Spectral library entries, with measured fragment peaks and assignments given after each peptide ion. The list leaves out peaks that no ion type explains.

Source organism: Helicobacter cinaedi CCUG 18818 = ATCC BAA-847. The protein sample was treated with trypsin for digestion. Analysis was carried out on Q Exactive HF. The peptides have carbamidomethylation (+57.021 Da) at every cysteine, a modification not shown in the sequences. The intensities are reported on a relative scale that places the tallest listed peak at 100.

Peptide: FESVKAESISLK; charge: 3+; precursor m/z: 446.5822
102.055(3) (immonium E),120.081(100) (immonium F),129.102(39) (y_1-H2O+),130.086(10) (y_1-NH3+),147.113(13) (y_1+),
159.113(17) (int SV-CO),173.128(3) (int SI-CO),187.108(2) (int SV),189.087(1) (int ES-CO),199.071(3) (int ES-H2O),
201.088(1) (int AE),201.124(2) (int SI),217.082(2) (int ES),228.171(2) (int VK),249.123(26) (a_2+),
260.197(5) (y_2+),270.146(2) (int SIS-H2O),277.118(7) (b_2+),288.155(1) (int SIS),346.141(1) (b_3-H2O+),
347.229(9) (y_3+),364.152(1) (b_3+),386.240(2) (int SVKA),416.214(2) (int KAES),429.751(5) (y_8-NH3++),
438.264(14) (y_8++),460.314(2) (y_4+),487.799(2) (y_9++),531.314(5) (y_10++),547.346(7) (y_5+),
586.829(6) (y_11-H2O++),595.834(3) (y_11++),658.371(2) (y_6-H2O+),676.387(9) (y_6+),729.409(4) (y_7-H2O+),
747.424(27) (y_7+),875.518(14) (y_8+)
Match confidence: 0.99

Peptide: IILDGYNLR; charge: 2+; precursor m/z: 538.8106
136.076(9) (immonium Y),175.119(8) (y_1+),199.181(78) (a_2+),200.140(3) (int NL-CO),227.175(24) (b_2+),
228.135(3) (int NL),278.114(5) (int YN),335.136(3) (int GYN),385.221(3) (y_3-NH3+),402.247(3) (y_3+),
565.310(3) (y_4+),622.333(72) (y_5+),737.358(42) (y_6+),850.442(100) (y_7+),963.526(14) (y_8+)
Match confidence: 0.99

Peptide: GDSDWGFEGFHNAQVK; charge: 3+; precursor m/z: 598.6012
101.071(15) (immonium Q),110.072(27) (immonium H),120.081(39) (immonium F),129.102(31) (y_1-H2O+),130.086(27) (y_1-NH3+),
145.061(25) (a_2+),147.113(40) (y_1+),159.092(100) (immonium W),173.056(45) (b_2+),175.071(11) (int DS-CO),
177.102(44) (int GF-CO),185.055(9) (int DS-H2O),203.066(17) (int DS),205.097(20) (int GF),228.133(12) (int QV),
242.077(30) (b_3-H2O+),244.109(14) (int WG),246.182(18) (y_2+),260.088(11) (b_3+),314.146(8) (int NAQ),
348.694(19) (y_6++),357.105(17) (b_4-H2O+),375.116(9) (b_4+),445.276(14) (y_4+),450.737(24) (y_8++),
515.267(14) (y_9++),559.321(32) (y_5+),588.794(16) (y_10++),617.303(55) (y_11++),696.381(40) (y_6+),
701.829(9) (y_12-NH3++),710.345(16) (y_12++),900.467(48) (y_8+),1012.485(42) (y_9-NH3+),1029.512(26) (y_9+),
1233.598(16) (y_11+)
Match confidence: 0.99

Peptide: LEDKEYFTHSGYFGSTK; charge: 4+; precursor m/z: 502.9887
102.056(9) (immonium E),110.072(69) (immonium H),120.081(78) (immonium F),129.102(100) (y_1-H2O+),130.087(26) (y_1-NH3+),
136.076(56) (immonium Y),147.113(34) (y_1+),215.139(27) (a_2+),230.150(6) (y_2-H2O+),239.115(7) (int TH),
243.133(11) (b_2+),244.131(10) (int DK),248.161(17) (y_2+),265.118(8) (int EY-CO),293.114(7) (int EY),
335.193(10) (y_3+),355.161(7) (int EDK-H2O),373.171(7) (int EDK),374.206(7) (y_4-H2O+),392.216(30) (y_4+),
483.227(8) (y_9-H2O++),492.233(17) (y_9++),539.282(19) (y_5+),697.820(7) (y_12++),759.364(20) (y_7+),
828.386(9) (y_8-H2O+),846.401(42) (y_8+),983.455(9) (y_9+)
Match confidence: 0.99

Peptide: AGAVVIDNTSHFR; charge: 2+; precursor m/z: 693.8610
101.071(3) (a_2+),110.072(4) (immonium H),129.066(10) (b_2+),143.118(11) (int AV-CO),171.113(4) (int AV),
171.149(7) (int VV-CO),175.119(9) (y_1+),185.164(6) (int VI-CO),199.145(6) (int VV),200.103(64) (b_3+),
213.160(3) (int VI),216.097(3) (int NT),228.134(12) (int GAV),270.182(3) (int AVV),271.176(52) (a_4+),
299.171(60) (b_4+),322.186(8) (y_2+),327.204(7) (int GAVV),370.244(13) (a_5+),398.240(15) (b_5+),
438.703(4) (y_7++),442.220(4) (y_3-NH3+),459.246(6) (y_3+),495.245(7) (y_8++),544.775(5) (y_9++),
546.279(10) (y_4+),647.322(9) (y_5+),744.346(7) (y_6-NH3+),761.369(46) (y_6+),858.379(3) (y_7-H2O+),
859.374(10) (y_7-NH3+),876.396(71) (y_7+),971.465(5) (y_8-H2O+),972.455(11) (y_8-NH3+),989.480(100) (y_8+),
1070.535(3) (y_9-H2O+),1071.517(9) (y_9-NH3+),1088.547(73) (y_9+),1187.608(7) (y_10+)
Match confidence: 0.99